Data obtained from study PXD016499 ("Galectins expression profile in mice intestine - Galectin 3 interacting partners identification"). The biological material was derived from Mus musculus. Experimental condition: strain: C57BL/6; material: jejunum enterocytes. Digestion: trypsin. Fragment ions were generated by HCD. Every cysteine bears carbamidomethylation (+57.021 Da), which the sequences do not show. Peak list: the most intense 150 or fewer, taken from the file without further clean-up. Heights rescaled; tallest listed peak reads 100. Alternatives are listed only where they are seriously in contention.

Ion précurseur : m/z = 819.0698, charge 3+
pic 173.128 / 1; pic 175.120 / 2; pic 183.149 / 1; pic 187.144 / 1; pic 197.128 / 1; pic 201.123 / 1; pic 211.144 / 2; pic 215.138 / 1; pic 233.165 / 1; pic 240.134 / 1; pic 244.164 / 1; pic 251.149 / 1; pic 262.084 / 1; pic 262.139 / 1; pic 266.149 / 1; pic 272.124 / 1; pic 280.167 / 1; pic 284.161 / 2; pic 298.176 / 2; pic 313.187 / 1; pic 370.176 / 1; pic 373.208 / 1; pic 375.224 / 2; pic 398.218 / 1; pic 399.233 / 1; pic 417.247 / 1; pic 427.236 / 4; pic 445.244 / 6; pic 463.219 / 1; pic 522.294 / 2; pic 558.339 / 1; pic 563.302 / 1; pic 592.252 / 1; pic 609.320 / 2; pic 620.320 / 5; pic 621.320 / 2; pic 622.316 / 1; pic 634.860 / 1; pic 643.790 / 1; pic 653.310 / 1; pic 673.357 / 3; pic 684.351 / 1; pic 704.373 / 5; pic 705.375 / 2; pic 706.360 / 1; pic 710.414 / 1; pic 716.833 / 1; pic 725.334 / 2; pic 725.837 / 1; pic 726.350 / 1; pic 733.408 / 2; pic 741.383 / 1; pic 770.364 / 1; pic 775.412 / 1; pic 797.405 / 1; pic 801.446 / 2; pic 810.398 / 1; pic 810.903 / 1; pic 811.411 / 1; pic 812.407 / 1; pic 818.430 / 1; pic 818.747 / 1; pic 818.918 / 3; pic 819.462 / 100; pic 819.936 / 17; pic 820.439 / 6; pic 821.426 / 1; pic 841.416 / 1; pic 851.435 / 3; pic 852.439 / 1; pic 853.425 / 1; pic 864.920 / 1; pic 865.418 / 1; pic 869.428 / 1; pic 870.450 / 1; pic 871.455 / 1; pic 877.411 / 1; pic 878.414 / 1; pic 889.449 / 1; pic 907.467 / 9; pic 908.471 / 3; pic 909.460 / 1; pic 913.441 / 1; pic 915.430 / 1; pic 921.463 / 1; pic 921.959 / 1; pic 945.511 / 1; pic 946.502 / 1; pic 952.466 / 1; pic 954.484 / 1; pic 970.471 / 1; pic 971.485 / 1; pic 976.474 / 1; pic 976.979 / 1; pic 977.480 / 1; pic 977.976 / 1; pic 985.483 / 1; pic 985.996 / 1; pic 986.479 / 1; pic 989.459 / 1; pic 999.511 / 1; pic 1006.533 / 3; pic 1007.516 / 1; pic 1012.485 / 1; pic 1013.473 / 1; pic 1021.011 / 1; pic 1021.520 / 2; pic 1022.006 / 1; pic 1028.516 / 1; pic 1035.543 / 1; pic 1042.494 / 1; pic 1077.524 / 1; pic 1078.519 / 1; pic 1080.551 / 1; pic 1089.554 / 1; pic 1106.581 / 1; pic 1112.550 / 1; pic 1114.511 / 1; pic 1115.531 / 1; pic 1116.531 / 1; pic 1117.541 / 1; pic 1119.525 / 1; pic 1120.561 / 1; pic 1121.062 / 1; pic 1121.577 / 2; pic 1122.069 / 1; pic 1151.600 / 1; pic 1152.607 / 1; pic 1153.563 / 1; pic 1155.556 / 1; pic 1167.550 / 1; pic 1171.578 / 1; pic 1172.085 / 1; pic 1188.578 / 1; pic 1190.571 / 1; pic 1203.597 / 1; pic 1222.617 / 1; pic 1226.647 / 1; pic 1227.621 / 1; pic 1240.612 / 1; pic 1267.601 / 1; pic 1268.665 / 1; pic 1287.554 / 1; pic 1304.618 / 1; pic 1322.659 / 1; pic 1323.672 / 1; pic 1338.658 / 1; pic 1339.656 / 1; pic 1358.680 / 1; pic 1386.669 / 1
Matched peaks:
| m/z | ion |
|---|---|
| 175.120 | y1 +R |
| 563.302 | y5 |
| 620.320 | y6 +G |
| 733.408 | y7 +L |
| 907.467 | y9 +SS |
| 1006.533 | y10 +V |
| 1153.563 | y11 +M[+15.9949] |
| 1267.601 | y12 +N |
| 1338.658 | y13 +A |
| 741.383 | b7 |
| 869.428 | b8 +Q |
| 970.471 | b9 +T |
| 1117.541 | b10 +F |
| 1188.578 | b11 +A |
| 725.334 | b13^2 +NM[+15.9949] |
| 889.449 | y9-18 |
| 913.441 | y17-18^2 |
| 1190.571 | y22-18^2 |
| 851.435 | b8-18 |
| 952.466 | b9-18 |
| 1171.578 | b11-17 |
| 716.833 | b13-17^2 |
| 1089.554 | a10 |
| 621.320 | y6 iso1 |
| 725.837 | b13^2 iso1 |
| 852.439 | b8-18 iso1 |
| 908.471 | y9 iso1 |
| 1339.656 | y13 iso1 |
Possible peptides:
1. GSEKPLEQTFANM[+15.9949]VSSLGSGMIR, high
Molecular formula: C103H171N29O36S2
Calculated monoisotopic mass: 2454.1883 Da
Matched intensity: 15%
Cleavages seen: 12 of 22
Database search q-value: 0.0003
Protein: Phosphatidylinositol-3-phosphatase SAC1 (Sacm1l, Q9EP69)
Neutral mass: 2454.188 Da
Order not shown by the fragments: G1-E7, S19-I22